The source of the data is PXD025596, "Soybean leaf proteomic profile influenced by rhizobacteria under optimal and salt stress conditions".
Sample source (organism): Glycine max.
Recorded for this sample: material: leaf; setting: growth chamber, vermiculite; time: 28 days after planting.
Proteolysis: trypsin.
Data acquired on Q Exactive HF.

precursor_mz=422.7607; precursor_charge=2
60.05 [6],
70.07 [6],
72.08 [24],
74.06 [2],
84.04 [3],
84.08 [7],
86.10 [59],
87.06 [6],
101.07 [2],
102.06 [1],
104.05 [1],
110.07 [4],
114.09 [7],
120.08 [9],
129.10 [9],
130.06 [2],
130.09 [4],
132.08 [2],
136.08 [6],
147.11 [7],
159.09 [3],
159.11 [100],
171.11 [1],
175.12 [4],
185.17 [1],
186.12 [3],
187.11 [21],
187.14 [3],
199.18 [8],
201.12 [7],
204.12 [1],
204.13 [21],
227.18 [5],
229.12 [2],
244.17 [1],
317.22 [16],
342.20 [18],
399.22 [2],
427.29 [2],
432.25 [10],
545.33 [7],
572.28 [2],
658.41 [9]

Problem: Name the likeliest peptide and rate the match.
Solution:
- SVLLDIGK, 99%

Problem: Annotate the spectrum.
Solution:
  60.05 a1
  72.08 immonium V
  84.08 immonium K-NH3
  86.10 immonium L/I
  129.10 y1-H2O
  130.09 y1-NH3
  147.11 y1
  159.11 a2
  171.11 int(IG)
  186.12 y2-H2O
  187.11 b2
  199.18 int(LL-CO)
  201.12 int(LD-CO)
  204.13 y2
  227.18 int(LL)
  229.12 int(LD)
  317.22 y3
  342.20 int(LLD)
  399.22 int(LDIG)
  432.25 y4
  545.33 y5
  658.41 y6

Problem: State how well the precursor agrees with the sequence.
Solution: Taking 422.7606 as the calculated m/z, the error equals +0.3 ppm.

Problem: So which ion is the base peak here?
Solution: m/z: 159.11 | Ion: a2 | Description: the first 2 residues (SV), charge 1+, minus CO